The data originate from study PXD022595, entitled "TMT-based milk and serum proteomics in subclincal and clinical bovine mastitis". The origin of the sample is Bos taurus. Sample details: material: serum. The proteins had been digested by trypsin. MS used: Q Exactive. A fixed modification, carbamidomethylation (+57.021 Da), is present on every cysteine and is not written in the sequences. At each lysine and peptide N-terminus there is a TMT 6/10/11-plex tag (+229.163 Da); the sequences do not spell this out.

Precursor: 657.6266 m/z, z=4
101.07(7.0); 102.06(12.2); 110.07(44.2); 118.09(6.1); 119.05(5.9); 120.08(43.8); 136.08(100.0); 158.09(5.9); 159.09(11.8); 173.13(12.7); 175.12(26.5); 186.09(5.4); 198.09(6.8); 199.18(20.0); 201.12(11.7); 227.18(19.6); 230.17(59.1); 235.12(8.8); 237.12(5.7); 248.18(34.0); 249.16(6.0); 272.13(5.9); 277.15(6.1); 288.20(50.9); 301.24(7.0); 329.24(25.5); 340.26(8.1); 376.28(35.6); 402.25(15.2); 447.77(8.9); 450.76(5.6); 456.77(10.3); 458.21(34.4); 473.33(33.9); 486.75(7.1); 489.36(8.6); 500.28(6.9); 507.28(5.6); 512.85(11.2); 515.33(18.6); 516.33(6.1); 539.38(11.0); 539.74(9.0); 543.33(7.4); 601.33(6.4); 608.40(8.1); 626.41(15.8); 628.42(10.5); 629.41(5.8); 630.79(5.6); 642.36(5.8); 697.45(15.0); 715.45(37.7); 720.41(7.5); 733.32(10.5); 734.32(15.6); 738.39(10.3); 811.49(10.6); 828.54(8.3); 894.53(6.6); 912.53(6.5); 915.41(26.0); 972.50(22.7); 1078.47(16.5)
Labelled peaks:
m/z 175.12: y1
m/z 288.20: y2
m/z 500.28: y4
m/z 601.33: y5
m/z 738.39: y6
m/z 972.50: y8
m/z 486.75: y8²⁺
m/z 720.41: y12²⁺
m/z 329.24: b1
m/z 539.38: b3
m/z 626.41: b4
m/z 697.45: b5
m/z 811.49: b6
m/z 912.53: b7
m/z 158.09: y1-NH3
m/z 608.40: b4-H2O
m/z 894.53: b7-H2O
m/z 301.24: a1
m/z 340.26: int LLL
m/z 101.07: immonium Q
m/z 110.07: immonium H
m/z 136.08: immonium Y
m/z 230.17: intact tag
Possible identities:
1. VPLSANTYLLLIQPHHTPDLR (confident)
Modified residues: only the fixed ones | Elemental formula: C118[13C]4H196N31[15N]O32 | Calculated mass: 2626.4798 Da | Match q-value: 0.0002 | Residues the ladder does not order: P2-L3, Y8-L9, L10-Q13, P14-H15, P18-D19